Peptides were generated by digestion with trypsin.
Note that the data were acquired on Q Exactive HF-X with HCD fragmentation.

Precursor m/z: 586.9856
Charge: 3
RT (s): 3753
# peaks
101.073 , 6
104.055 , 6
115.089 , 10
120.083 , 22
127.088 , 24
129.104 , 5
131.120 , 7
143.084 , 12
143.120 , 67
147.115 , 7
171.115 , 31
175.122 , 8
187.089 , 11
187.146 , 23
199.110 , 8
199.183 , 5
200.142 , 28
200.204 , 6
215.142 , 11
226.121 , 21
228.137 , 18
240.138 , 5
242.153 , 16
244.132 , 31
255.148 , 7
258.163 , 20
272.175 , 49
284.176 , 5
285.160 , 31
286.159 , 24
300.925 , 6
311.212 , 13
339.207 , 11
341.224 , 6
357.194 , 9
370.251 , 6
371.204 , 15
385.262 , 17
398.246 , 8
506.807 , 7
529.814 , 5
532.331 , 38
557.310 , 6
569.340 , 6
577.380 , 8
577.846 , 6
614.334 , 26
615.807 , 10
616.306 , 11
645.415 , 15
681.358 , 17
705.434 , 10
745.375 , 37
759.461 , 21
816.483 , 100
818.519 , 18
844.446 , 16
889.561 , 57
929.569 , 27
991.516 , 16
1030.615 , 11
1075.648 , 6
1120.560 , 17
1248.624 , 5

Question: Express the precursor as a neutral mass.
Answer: Result 1757.935 Da; calc: (m/z − 1.00728) × 3.

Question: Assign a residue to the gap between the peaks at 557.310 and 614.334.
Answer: The interval measures 57.024 and matches glycine (G), residue mass 57.021.

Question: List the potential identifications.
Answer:
1. GLNLLQEFVMGSVSHK, probability 0.99

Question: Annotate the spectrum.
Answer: a2 143.120 | y7 745.375 | b3 285.160 | b2 171.115 | int(GSV) 244.132 | y6 614.334 | imm. F 120.083 | int(GSV-H2O) 226.121 | y10 1120.560 | y12^2 681.358 | y8 844.446 | y9 991.516 | y11-NH3^2 616.306 | y11-H2O^2 615.807 | b4 398.246 | y1 147.115 | y5 557.310 | a4 370.251 | int(LNL) 341.224 | imm. M 104.055 | imm. Q 101.073 | y1-H2O 129.104 | y2 284.176 | y11 1248.624
Likely also present: VWAIQGLLFK/2 at m/z 587.86, with b2 286.159 | b3 357.194 | y5 577.380 | y6 705.434 | y7 818.519 | y8 889.561 | y9 1075.648